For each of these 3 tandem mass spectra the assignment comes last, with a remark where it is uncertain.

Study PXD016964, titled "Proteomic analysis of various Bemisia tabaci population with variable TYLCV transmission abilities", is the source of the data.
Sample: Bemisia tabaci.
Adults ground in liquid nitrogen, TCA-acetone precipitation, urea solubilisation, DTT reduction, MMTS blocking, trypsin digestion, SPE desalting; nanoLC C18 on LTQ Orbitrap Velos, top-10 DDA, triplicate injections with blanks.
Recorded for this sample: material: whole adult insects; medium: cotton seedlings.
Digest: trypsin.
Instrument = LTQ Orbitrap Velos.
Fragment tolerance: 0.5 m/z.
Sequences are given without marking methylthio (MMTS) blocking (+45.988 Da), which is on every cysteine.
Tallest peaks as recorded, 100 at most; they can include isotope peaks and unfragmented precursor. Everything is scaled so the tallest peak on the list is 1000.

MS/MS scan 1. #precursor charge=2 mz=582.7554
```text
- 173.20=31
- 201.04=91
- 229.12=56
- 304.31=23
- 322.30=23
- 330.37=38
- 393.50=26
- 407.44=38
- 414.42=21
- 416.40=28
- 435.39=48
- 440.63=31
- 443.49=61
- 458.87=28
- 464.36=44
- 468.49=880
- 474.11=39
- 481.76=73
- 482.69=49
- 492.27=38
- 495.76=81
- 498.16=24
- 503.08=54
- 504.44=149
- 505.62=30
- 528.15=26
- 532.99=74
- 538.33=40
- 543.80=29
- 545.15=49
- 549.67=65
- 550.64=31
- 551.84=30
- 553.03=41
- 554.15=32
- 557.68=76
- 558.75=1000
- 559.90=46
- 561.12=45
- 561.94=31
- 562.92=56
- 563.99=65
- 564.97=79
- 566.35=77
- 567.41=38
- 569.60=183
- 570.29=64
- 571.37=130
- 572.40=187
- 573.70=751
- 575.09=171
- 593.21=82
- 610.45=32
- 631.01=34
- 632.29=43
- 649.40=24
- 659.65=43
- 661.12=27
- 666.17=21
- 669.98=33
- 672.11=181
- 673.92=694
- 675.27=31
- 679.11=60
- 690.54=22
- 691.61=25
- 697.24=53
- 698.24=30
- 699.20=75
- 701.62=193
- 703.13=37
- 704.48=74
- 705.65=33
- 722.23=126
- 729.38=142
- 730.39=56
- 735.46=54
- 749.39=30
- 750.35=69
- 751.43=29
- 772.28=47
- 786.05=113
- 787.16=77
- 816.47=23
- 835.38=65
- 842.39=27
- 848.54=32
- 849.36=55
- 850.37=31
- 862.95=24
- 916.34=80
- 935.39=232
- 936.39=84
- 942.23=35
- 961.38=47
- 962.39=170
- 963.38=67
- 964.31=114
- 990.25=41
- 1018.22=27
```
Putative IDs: no peptide assigned
Precursor neutral mass: 1163.496 Da

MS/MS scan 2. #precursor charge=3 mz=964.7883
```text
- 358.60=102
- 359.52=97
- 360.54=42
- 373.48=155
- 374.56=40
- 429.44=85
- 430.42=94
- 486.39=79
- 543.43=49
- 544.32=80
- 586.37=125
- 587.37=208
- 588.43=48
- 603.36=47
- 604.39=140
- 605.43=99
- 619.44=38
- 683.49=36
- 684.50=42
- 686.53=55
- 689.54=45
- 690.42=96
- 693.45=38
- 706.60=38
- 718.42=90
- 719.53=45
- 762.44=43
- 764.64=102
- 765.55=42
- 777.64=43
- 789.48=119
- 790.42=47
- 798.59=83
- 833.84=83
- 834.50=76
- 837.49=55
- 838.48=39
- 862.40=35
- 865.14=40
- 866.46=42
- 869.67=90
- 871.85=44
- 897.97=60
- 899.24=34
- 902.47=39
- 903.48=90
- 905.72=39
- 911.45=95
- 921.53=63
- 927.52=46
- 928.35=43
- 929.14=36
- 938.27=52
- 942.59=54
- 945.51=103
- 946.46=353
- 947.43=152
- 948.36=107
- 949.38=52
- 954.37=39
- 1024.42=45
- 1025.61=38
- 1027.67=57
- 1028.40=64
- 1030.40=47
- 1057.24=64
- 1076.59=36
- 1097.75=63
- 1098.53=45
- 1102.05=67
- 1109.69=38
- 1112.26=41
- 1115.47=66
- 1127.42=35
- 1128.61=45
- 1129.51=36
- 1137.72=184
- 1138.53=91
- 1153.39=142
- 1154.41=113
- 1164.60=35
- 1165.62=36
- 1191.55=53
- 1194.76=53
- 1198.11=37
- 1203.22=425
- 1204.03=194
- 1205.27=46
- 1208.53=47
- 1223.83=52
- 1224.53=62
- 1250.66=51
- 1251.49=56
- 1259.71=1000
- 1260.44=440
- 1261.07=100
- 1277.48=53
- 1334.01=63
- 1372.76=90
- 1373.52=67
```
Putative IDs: no confident match
Precursor neutral mass: 2891.343 Da

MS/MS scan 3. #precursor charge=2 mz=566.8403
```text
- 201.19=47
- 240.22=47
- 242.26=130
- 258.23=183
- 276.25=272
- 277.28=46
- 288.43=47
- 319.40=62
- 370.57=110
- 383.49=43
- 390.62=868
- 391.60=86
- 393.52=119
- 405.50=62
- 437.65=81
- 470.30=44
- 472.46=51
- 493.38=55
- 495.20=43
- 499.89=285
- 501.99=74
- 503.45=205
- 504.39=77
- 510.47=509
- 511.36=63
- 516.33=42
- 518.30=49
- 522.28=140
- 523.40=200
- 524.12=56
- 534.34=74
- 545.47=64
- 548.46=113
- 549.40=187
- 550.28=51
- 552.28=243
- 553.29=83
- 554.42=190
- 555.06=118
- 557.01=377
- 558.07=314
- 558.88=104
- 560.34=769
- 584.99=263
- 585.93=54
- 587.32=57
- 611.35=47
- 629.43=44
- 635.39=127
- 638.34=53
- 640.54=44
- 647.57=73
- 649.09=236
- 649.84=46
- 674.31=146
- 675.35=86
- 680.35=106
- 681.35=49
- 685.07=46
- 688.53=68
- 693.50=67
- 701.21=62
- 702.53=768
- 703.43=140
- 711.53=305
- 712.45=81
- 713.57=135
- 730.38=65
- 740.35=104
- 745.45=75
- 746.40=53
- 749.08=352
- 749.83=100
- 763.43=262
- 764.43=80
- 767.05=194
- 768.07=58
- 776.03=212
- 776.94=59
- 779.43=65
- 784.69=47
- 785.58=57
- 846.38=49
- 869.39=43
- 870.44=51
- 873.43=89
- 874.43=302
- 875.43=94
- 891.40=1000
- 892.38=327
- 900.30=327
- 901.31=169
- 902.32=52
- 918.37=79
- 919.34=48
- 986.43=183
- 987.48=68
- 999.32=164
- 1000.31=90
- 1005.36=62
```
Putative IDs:
1. IKQQIEFVK (0.98)
Modified residues: none
Error: +0.8 ppm
Matched intensity: 22%
Backbone bonds with an ion: 7 of 8
Protein's organism: Bemisia tabaci
Precursor neutral mass: 1131.666 Da
Order not shown by the fragments: F7-V8
Assignments: y4 (522.28), y5 (635.39), y6 (763.43), y7 (891.40), y8^2+ (510.47), b2 (242.26), b5 (611.35), b6 (740.35), b8 (986.43), y6-H2O (745.45), y7-H2O (873.43), b7-H2O (869.39), b7-NH3 (870.44), y6 M+1 (764.43), y7 M+1 (892.38), b8 M+1 (987.48)